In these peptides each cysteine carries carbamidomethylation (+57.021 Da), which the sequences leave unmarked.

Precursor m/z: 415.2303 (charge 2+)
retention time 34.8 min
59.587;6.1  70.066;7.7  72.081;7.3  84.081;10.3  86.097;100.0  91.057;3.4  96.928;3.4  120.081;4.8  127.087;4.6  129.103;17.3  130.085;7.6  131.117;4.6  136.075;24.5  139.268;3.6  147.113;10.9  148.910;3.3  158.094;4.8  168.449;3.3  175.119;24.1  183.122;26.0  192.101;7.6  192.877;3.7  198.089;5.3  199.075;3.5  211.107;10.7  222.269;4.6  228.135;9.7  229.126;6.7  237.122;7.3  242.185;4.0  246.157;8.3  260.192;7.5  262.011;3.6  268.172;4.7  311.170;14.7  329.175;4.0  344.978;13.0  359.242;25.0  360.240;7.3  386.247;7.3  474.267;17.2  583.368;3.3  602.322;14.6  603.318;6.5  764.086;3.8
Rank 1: LNGADIAR
Estimated probability: 0.99
PTMs: none | Monoisotopic mass: 828.4454 Da | Intensity explained: 45% | Bonds covered: 5 of 7 | Protein match: Small ribosomal subunit protein uS3 (rpsC, P0A4C3) | Location: 156-163 | Organism: Streptococcus pneumoniae
Fragment ions: 86.097 -> imm(L/I), 158.094 -> y1-NH3, 175.119 -> y1, 211.107 -> b2-NH3, 228.135 -> b2, 246.157 -> y2, 359.242 -> y3, 474.267 -> y4, 602.322 -> y6

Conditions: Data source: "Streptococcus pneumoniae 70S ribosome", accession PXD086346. Sample species: Streptococcus pneumoniae TIGR4. Conditions of this sample: strain: TIGR4; material: purified 70S ribosome; extract: in-gel trypsin digest, three gel slices. The digest was prepared with trypsin. The measurements were made on Q Exactive HF.